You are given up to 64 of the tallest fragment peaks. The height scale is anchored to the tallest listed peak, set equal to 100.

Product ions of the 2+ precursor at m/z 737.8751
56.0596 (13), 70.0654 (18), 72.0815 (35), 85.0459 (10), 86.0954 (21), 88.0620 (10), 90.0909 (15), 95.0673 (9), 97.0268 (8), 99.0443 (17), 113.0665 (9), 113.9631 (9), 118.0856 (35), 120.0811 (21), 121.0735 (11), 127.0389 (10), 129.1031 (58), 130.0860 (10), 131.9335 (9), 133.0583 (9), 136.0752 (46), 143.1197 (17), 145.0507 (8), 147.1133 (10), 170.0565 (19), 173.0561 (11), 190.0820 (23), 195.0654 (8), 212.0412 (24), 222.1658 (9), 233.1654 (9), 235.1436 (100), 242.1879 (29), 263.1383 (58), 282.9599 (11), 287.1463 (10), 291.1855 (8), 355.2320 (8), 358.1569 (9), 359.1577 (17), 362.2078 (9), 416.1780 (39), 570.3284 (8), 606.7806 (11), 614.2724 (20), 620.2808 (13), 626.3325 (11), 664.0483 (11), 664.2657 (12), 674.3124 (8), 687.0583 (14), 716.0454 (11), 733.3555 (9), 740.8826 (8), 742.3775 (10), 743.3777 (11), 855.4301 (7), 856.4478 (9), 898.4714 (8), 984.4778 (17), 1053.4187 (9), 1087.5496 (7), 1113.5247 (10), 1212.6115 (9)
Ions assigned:
immonium P: 70.0654
immonium V: 72.0815
immonium L/I: 86.0954
y1: 133.0583
immonium Y: 136.0752
y2-NH3: 173.0561
y2: 190.0820
a2: 235.1436
int. LK: 242.1879
b2: 263.1383
b3: 362.2078
y4: 416.1780
y6: 614.2724
b5: 620.2808
y7: 742.3775
y10: 1113.5247
y11: 1212.6115
Possible identities:
* VYVEELKPTPEGN - near certain
PTMs: none | Formula: C66H103N15O23 | Theoretical neutral mass: 1473.7351 Da | Mass error: +0.4 ppm | Explained intensity: 44% | Bond coverage: 8 of 12 | Precursor neutral mass: 1473.736 Da | Peptide ends: one end was not made by the enzyme

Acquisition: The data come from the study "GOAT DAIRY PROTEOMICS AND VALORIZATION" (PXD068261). organism=Capra hircus. Sample conditions: strain: Murciano-Granadina; material: mature milk whey; time: full lactation; method: reversed-phase LC-MS/MS, positive mode, Q-TOF. Digested with trypsin.